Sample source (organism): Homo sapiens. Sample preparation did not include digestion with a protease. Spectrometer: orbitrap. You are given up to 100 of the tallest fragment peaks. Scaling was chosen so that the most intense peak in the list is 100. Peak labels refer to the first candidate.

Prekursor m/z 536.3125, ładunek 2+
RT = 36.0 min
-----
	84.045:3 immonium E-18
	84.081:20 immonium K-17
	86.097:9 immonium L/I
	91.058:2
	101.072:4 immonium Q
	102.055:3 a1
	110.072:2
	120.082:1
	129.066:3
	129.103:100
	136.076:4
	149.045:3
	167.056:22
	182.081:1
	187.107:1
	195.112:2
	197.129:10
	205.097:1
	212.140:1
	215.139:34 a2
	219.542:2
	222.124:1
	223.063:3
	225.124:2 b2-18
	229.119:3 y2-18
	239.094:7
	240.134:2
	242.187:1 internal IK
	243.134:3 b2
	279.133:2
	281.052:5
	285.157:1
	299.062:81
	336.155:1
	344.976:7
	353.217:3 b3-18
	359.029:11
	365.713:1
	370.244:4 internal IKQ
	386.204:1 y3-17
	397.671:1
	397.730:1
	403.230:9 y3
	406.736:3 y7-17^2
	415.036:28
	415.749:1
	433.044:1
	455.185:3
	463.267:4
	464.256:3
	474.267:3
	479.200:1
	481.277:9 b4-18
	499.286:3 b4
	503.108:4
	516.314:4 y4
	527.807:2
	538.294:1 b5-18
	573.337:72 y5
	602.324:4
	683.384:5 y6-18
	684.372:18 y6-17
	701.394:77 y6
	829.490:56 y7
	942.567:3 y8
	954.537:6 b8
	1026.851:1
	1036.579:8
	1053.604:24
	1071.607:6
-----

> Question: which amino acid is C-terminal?
The residue is valine (V).

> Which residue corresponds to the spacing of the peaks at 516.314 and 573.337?
A residue mass of 57.021, that of glycine (G), matches the observed gap of 57.023.

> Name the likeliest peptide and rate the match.
EIKQGIREV - 99%

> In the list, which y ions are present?
y3, y4, y5, y6, y7 and y8.

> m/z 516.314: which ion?
That's y4 at m/z 516.314, in other words the last 4 residues (IREV), charge 1+.

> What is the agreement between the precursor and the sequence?
Since the calculated m/z is 536.3115, the error works out to +1.9 ppm.

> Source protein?
Syntenin-1 (SDCBP, O00560), residues 107 to 115.